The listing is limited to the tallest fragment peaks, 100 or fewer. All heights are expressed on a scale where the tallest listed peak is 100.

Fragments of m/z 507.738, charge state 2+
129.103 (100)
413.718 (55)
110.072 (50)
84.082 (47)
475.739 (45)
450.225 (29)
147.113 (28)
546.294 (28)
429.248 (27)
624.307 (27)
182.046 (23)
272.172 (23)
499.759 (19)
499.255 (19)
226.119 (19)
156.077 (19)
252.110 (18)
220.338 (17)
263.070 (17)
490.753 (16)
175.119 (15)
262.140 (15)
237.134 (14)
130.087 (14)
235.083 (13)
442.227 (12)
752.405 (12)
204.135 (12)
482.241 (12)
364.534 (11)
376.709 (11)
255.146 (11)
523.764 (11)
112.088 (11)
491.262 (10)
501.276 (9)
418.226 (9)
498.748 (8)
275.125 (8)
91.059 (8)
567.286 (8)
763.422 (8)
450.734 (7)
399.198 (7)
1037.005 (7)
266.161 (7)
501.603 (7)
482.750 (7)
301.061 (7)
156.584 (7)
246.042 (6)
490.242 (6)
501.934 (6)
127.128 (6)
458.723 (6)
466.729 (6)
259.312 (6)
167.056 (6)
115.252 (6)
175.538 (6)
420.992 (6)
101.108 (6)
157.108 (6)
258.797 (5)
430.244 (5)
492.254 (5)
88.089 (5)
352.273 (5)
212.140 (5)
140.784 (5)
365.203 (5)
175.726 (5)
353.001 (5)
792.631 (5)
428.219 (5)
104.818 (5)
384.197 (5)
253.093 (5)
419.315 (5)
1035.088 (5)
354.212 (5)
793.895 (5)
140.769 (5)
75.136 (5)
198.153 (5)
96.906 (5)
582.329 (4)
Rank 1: DM(+15.99)KGPAHDK
Conf.: 0.99
Modifications: oxidation on M2
Elemental formula: C41H67N13O15S
Matched intensity: 38%
Bonds covered: 7 of 8
From protein: Golgi-associated PDZ and coiled-coil motif-containing protein (GOPC, Q9HD26)
Residues: 227-235
Peak labels: imm. K-17 = 84.082; imm. K = 101.108; imm. H = 110.072; y1-18 = 129.103; y1-17 = 130.087; y1 = 147.113; y2 = 262.140; b2 = 263.070; y7(2+) = 376.709; y3 = 399.198; y8-64(2+) = 418.226; y8(2+) = 450.225; p-64(2+) = 475.739; y5 = 567.286; y6 = 624.307; y7 = 752.405

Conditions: Sample source (organism): Homo sapiens. The sample: strain: HEK293; material: cell lysate; extract: GFP-Trap affinity pull-down. Cleaved with trypsin. Precursors were fragmented using HCD; instrument: Q Exactive HF-X.